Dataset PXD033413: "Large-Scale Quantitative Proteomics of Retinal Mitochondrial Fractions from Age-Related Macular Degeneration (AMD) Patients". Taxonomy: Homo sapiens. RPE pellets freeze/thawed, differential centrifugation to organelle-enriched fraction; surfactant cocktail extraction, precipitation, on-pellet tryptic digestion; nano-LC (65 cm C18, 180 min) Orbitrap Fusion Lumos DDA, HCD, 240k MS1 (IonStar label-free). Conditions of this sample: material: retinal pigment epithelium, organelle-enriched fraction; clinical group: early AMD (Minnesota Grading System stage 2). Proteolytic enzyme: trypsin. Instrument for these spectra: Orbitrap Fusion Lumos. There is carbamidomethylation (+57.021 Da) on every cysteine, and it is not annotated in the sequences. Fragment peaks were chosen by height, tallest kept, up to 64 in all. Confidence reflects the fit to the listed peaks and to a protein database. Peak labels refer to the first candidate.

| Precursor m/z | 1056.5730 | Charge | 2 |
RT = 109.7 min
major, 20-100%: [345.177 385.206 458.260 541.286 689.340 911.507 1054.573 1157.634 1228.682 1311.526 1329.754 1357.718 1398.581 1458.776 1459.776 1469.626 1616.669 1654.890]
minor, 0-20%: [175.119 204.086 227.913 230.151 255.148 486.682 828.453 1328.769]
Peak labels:
m/z 175.119: y1
m/z 230.151: b2
m/z 345.177: b3
m/z 458.260: b4
m/z 541.286: y5
m/z 828.453: b16-NH3^2+
m/z 911.507: y9
m/z 1054.573: b10
m/z 1157.634: y11
m/z 1228.682: y12
m/z 1357.718: y13
m/z 1458.776: y14
m/z 1459.776: y14 M+1
m/z 1654.890: y16
Ranking: {"TKDLPVTEAVFSALVTGHAR": "very high"}
Modifications: none
Formula: C94H154N26O29
Theoretical neutral mass: 2111.1375 Da
Precursor error: -2.9 ppm
Bond coverage: 11 of 19
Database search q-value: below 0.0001
Order taken from the database: T1-K2, P5-V6, S12-V15, T16-A19